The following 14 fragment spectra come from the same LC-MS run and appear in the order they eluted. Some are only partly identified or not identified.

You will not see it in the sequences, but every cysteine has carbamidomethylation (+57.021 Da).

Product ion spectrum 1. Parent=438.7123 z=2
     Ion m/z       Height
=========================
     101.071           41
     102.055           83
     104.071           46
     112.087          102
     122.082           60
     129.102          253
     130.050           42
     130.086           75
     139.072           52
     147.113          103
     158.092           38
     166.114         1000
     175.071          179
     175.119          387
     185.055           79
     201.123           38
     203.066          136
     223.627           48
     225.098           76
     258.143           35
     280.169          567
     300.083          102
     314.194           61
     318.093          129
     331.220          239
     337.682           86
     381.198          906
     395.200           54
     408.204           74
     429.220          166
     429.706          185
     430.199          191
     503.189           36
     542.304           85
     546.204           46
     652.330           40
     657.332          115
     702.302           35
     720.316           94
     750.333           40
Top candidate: DSDIDRR
How sure: 85%
Explained intensity: 63%
Labelled peaks: 175.119 -> y1, 331.220 -> y2, 280.169 -> y4++, 337.682 -> y5++, 381.198 -> y6++, 203.066 -> b2, 318.093 -> b3, 546.204 -> b5, 702.302 -> b6, 158.092 -> y1-NH3, 314.194 -> y2-NH3, 429.220 -> y3-NH3, 542.304 -> y4-NH3, 657.332 -> y5-NH3, 185.055 -> b2-H2O, 300.083 -> b3-H2O, 175.071 -> a2, 429.706 -> precursor-H2O++, 430.199 -> precursor-NH3++, 112.087 -> R-NH3 immonium

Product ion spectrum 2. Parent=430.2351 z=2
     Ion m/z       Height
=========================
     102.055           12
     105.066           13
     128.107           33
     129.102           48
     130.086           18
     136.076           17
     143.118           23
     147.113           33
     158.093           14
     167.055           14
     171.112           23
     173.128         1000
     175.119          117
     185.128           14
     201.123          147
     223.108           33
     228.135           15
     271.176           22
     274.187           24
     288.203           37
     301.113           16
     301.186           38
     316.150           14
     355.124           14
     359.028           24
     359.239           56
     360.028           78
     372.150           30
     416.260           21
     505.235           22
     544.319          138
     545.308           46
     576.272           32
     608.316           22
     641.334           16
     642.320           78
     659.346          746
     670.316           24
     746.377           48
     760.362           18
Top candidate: SIDNAAIR
How sure: 80%
Labelled peaks: 175.119 -> y1, 288.203 -> y2, 359.239 -> y3, 544.319 -> y5, 659.346 -> y6, 201.123 -> b2, 316.150 -> b3, 158.093 -> y1-NH3, 271.176 -> y2-NH3, 641.334 -> y6-H2O, 642.320 -> y6-NH3, 173.128 -> a2, 185.128 -> internal AI, 301.113 -> internal DNA, 372.150 -> internal DNAA

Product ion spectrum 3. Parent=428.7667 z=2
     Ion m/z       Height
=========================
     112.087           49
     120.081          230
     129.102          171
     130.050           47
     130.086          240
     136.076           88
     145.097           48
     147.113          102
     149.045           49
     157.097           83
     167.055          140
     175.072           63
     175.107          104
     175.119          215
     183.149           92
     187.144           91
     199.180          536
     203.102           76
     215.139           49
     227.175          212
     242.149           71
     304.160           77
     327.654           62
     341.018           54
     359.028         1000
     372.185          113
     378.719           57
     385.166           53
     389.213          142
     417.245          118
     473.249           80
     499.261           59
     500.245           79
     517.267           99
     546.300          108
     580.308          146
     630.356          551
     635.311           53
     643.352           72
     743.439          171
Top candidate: LLLQNQK
How sure: 90%
Explained intensity: 42%
Labelled peaks: 147.113 -> y1, 389.213 -> y3, 517.267 -> y4, 630.356 -> y5, 743.439 -> y6, 227.175 -> b2, 129.102 -> y1-H2O, 130.086 -> y1-NH3, 372.185 -> y3-NH3, 499.261 -> y4-H2O, 500.245 -> y4-NH3, 199.180 -> a2

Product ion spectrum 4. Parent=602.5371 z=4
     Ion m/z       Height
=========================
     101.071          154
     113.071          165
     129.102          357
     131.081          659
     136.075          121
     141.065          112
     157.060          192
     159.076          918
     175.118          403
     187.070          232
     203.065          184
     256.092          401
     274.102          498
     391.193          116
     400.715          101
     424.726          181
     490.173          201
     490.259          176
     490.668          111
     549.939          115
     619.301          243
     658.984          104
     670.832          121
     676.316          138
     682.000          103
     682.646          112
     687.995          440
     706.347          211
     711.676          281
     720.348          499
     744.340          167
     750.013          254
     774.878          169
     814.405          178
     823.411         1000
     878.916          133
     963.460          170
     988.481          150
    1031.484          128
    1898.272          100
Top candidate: unidentified

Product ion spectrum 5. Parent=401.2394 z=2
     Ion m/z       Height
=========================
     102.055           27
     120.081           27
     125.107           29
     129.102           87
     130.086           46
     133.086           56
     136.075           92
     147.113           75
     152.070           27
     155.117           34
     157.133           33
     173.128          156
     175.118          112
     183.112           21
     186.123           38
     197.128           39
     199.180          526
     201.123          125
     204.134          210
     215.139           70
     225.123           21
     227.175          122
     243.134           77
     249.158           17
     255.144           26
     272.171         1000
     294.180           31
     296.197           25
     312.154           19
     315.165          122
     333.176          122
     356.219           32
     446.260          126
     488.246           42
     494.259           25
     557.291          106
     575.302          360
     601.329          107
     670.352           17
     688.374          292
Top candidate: LLEIEGK
How sure: 90%
Explained intensity: 48%
Labelled peaks: 147.113 -> y1, 204.134 -> y2, 333.176 -> y3, 446.260 -> y4, 575.302 -> y5, 227.175 -> b2, 356.219 -> b3, 129.102 -> y1-H2O, 130.086 -> y1-NH3, 186.123 -> y2-H2O, 315.165 -> y3-H2O, 557.291 -> y5-H2O, 199.180 -> a2, 215.139 -> internal LE-CO, 225.123 -> internal LE-H2O, 243.134 -> internal LE, 102.055 -> E immonium

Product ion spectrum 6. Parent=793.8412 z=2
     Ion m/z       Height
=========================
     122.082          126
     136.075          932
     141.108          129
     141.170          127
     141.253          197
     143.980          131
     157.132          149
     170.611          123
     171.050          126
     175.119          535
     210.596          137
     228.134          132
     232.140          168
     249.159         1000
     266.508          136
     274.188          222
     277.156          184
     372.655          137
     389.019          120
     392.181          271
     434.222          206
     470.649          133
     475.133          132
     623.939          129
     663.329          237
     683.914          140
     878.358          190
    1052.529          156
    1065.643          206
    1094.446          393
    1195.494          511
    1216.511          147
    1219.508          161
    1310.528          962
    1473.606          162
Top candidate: no peptide assigned

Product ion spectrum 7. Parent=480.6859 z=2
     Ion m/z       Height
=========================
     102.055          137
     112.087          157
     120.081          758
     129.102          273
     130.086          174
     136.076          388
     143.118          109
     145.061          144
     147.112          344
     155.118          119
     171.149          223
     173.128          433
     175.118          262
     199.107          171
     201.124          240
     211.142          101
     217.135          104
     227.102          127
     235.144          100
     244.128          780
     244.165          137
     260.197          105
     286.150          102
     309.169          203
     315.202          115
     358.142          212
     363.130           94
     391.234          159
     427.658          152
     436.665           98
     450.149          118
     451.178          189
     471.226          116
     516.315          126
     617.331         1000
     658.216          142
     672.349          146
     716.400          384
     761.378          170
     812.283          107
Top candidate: unassigned

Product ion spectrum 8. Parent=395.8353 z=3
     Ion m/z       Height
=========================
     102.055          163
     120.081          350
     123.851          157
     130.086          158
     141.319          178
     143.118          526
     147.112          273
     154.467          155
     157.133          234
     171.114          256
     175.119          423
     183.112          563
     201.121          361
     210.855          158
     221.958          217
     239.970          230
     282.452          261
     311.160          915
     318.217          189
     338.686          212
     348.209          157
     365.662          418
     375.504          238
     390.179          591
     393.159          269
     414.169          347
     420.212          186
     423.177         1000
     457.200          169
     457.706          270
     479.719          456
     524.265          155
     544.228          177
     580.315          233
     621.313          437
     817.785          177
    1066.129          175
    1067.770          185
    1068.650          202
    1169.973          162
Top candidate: none found

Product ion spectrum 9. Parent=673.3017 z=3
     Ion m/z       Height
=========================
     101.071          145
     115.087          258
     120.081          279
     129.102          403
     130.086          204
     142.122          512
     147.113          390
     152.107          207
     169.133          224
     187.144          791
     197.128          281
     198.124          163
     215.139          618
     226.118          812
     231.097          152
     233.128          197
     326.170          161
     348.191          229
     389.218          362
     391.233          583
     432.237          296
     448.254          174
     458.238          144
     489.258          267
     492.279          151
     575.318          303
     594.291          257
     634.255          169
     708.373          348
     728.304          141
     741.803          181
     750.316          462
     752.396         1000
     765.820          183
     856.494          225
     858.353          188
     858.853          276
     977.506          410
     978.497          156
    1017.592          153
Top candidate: unassigned

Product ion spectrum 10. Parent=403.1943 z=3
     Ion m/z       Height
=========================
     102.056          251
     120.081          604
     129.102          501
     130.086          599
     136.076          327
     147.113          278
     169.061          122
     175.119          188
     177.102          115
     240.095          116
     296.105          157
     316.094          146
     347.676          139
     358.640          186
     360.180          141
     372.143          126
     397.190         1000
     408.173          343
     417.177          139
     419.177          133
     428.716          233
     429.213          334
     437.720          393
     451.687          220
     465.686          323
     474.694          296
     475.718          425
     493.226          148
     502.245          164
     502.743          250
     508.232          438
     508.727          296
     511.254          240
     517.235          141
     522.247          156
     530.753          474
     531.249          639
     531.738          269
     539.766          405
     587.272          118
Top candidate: unknown

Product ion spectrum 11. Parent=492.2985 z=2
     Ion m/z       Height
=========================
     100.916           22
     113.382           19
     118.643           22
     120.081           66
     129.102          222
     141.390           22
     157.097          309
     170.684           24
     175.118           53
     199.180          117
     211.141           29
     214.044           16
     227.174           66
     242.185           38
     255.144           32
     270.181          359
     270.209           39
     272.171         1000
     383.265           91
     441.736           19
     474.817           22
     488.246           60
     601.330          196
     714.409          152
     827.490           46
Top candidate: GIVLELSPR
How sure: 40%
Close rivals: GVILELSPR (25%)
Labelled peaks, assuming the first: 175.118 -> y1, 272.171 -> y2, 601.330 -> y5, 714.409 -> y6, 270.181 -> b3, 383.265 -> b4, 255.144 -> y2-NH3, 242.185 -> a3

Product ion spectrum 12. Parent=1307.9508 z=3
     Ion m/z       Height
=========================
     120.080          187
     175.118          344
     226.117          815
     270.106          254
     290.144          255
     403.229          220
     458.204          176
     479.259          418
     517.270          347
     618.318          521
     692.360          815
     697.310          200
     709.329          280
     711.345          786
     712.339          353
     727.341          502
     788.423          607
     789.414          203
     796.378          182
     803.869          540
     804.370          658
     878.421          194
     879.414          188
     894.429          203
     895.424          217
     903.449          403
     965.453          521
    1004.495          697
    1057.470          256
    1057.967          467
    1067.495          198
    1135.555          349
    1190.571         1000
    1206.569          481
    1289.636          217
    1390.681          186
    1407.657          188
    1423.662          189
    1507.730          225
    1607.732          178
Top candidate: unidentified

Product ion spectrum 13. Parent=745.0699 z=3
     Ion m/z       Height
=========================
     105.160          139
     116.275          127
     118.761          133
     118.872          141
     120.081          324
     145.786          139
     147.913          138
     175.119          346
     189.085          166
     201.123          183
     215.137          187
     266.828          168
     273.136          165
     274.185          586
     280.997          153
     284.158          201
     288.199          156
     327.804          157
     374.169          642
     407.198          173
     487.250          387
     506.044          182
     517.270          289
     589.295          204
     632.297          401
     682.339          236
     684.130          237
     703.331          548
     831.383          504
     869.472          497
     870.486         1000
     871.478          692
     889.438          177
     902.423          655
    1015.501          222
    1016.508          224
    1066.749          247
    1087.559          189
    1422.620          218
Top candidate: unassigned

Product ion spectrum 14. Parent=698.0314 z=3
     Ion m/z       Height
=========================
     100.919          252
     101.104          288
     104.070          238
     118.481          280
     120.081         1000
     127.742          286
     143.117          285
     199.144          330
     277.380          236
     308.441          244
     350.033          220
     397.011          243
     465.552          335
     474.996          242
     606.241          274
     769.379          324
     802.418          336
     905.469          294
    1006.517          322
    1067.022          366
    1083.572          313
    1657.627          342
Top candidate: no reliable match

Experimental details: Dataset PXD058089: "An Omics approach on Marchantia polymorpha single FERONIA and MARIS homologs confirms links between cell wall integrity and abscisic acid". Sample: Marchantia polymorpha. Sample details: run type: fraction series; material: thallus with rhizoids; pooled conditions: Tak-1, Tak-2, Mpfer-1, Mpmri-1; extract: strong cation exchange fractionation; fraction: SCX fraction 6. Enzymatic digestion was performed using trypsin. Spectra were acquired by HCD fragmentation; the instrument was Q Exactive Plus.